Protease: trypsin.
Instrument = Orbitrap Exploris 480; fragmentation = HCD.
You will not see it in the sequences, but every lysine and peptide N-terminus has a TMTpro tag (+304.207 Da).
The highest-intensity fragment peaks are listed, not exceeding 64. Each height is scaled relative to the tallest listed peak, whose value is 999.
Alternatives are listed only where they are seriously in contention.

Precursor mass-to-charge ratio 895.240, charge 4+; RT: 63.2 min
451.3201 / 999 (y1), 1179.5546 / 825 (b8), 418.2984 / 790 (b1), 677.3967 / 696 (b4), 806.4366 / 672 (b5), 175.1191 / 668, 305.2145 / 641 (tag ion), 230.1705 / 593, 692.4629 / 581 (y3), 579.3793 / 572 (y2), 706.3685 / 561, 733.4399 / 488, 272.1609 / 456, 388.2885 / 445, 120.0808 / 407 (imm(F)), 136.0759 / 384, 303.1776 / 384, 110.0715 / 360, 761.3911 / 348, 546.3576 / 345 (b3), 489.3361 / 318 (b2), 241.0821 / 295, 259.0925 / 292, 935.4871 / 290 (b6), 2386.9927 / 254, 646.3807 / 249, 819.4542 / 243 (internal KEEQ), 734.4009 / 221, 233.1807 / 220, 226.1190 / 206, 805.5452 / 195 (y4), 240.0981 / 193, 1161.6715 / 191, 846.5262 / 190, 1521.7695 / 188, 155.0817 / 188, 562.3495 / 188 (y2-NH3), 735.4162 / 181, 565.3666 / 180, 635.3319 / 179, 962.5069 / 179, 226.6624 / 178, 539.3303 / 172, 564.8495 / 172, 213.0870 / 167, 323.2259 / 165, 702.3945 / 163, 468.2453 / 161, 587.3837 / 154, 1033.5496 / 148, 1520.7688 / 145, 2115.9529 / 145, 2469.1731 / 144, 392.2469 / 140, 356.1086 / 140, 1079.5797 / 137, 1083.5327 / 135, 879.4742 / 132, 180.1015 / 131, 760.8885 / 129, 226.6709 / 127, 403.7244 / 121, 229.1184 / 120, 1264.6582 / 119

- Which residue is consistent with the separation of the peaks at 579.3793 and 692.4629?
  The spacing of 113.0836 matches leucine or isoleucine (L/I), whose residue mass is 113.0841.

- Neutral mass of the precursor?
  3576.931 Da; that is (m/z − 1.00728) times 4.

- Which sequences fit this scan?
  1) LAGMEEEDLAFSTKEEQQQLLQK - very high

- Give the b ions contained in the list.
  b1, b2, b3, b4, b5, b6 and b8.

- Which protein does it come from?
  General transcription and DNA repair factor IIH helicase/translocase subunit XPB (ERCC3, P19447), residues 693 to 715.